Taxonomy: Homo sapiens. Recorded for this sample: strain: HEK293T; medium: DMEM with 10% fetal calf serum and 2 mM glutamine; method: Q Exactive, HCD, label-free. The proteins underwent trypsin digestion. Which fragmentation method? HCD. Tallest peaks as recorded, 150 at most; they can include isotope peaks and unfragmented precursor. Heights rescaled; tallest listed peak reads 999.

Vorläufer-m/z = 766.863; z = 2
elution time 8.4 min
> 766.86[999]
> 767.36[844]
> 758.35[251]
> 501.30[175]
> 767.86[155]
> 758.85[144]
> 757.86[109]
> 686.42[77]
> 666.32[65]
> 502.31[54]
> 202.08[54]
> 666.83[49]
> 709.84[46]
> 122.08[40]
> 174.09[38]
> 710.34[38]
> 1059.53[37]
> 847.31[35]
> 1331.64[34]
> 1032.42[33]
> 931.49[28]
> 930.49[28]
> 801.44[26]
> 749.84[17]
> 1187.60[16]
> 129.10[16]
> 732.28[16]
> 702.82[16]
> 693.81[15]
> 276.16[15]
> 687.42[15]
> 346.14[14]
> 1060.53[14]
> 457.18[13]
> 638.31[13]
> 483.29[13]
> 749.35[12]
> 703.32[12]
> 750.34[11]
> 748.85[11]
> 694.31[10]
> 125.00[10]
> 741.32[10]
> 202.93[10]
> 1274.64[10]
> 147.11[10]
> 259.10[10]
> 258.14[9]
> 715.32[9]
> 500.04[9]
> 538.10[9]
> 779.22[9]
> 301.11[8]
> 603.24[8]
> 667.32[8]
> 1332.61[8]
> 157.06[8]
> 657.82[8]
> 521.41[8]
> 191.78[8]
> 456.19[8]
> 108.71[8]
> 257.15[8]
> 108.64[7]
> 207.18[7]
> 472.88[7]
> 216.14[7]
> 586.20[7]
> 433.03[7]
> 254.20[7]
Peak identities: [(147.11, "y1 +K"), (276.16, "y2 +E"), (501.30, "y4 +PK"), (686.42, "y6 +GK"), (801.44, "y7 +D"), (930.49, "y8 +E"), (1059.53, "y9 +E"), (1187.60, "y10 +Q"), (1331.64, "y12 +GS"), (666.32, "y12++"), (709.84, "y13++ +S"), (202.08, "b2 +NS"), (259.10, "b3 +G"), (346.14, "b4 +S"), (603.24, "b6 +QE"), (732.28, "b7 +E"), (847.31, "b8 +D"), (1032.42, "b10 +GK"), (693.81, "b13++ +PKE"), (129.10, "y1-H2O"), (258.14, "y2-H2O"), (483.29, "y4-H2O"), (456.19, "b5-H2O"), (174.09, "a2"), (757.86, "prec-H2O++"), (758.35, "prec-NH3++"), (766.86, "prec++"), (502.31, "y4 isotope"), (666.83, "y12++ isotope"), (687.42, "y6 isotope"), (694.31, "b13++ isotope"), (710.34, "y13++ isotope"), (758.85, "prec-NH3++ isotope"), (767.36, "prec++ isotope"), (767.86, "prec++ 2nd isotope"), (931.49, "y8 isotope"), (1060.53, "y9 isotope")]
Suggested sequence: NSGSQEEDGKPKEK
Match probability: 0.99
Elemental formula: C61H101N19O27; Calculated monoisotopic mass: 1531.7114 Da; Explained intensity: 91%; Cleavages seen: 11 of 13; Neutral mass: 1531.711 Da